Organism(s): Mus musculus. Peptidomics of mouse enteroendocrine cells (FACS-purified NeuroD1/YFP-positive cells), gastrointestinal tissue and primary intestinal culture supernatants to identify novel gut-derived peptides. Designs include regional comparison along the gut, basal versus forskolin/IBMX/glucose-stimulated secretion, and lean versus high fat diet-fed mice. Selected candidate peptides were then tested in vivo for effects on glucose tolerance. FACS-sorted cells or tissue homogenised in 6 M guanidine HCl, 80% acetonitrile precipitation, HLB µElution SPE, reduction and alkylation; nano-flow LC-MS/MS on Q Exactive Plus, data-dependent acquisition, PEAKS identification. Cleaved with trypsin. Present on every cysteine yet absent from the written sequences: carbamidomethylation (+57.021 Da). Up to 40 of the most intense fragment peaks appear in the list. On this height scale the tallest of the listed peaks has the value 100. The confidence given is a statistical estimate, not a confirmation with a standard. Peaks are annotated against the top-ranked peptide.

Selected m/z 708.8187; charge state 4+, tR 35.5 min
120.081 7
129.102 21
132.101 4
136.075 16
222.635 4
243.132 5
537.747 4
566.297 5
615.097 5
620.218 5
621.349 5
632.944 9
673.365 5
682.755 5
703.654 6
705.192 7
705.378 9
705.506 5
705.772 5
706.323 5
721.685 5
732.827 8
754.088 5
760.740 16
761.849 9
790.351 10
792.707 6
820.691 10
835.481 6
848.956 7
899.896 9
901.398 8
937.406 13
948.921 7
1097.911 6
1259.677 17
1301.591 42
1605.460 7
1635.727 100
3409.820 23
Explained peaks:
- 1301.591: y14
- 732.827: y15^2
- 1635.727: y18
- 899.896: y19^2
- 706.323: b8
- 937.406: b11
- 120.081: imm(F)
- 136.075: imm(Y)
Sequences that fit:
* GGSFGGRSSGSPYGGGYGSGGGSGGYGSRRF: 60%
* none of these: 40%
Measured neutral mass: 2831.246 Da